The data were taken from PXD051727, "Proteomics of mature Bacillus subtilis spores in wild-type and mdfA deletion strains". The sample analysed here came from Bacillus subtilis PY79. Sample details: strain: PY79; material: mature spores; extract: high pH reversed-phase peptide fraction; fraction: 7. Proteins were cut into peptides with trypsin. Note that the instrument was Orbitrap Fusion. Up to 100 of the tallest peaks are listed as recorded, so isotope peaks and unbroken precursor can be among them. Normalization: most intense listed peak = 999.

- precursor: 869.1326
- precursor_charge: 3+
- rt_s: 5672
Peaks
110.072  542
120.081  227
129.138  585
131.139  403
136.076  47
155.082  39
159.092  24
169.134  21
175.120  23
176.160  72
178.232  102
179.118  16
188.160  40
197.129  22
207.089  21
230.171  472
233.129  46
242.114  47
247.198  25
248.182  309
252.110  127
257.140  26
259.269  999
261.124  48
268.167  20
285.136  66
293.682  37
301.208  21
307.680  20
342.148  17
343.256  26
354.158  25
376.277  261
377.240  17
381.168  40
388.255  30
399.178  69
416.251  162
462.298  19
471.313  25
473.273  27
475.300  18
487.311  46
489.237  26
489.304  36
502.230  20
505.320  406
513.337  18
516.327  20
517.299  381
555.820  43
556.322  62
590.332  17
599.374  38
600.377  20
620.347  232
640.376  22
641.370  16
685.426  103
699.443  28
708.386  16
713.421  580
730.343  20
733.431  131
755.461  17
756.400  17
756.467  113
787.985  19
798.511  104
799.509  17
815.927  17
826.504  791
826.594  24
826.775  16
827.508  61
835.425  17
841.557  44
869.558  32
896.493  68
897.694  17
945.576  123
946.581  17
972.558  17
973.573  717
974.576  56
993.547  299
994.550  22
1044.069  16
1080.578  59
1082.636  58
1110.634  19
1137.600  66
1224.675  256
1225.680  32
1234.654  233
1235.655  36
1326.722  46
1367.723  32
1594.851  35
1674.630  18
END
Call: (+229.16)-WTPVLFHNFPGSPYLN(+0.98)EK(+229.16)
Est. probability: 99%
Modified residues: a TMT 6/10/11-plex tag on the N-terminus, deamidation on N16 and a TMT 6/10/11-plex tag on K18
Calculated monoisotopic mass: 2604.3782 Da
Explained intensity: 76%
Cleavages seen: 16 of 17
Protein's organism: Bacillus subtilis
Measured neutral mass: 2604.376 Da
Residues the ladder does not order: P3-V4
Peaks accounted for:
mz,ion
376.277,y1
505.320,y2
620.347,y3
733.431,y4
896.493,y5
993.547,y6
1080.578,y7
1137.600,y8
1234.654,y9
416.251,b1
517.299,b2
713.421,b4
826.504,b5
973.573,b6
1110.634,b7
555.820,b7++
1224.675,b8
487.311,y2-H2O
1594.851,b12-H2O
388.255,a1
489.304,a2
685.426,a4
798.511,a5
945.576,a6
1082.636,a7
155.082,int PG
169.134,int PV-CO
197.129,int PV
233.129,int PY-CO
242.114,int PGS
252.110,int HN
257.140,int FH-CO
261.124,int PY
285.136,int FH
399.178,int FHN
489.237,int PYLN(+0.98)
502.230,int PGSPY
708.386,int PVLFHN
110.072,H immonium
120.081,F immonium
136.076,Y immonium
159.092,W immonium
230.171,intact tag
129.138,reporter ion
131.139,reporter ion
799.509,a5 isotope
827.508,b5 isotope
946.581,a6 isotope
974.576,b6 isotope
994.550,y6 isotope
1225.680,b8 isotope
1235.655,y9 isotope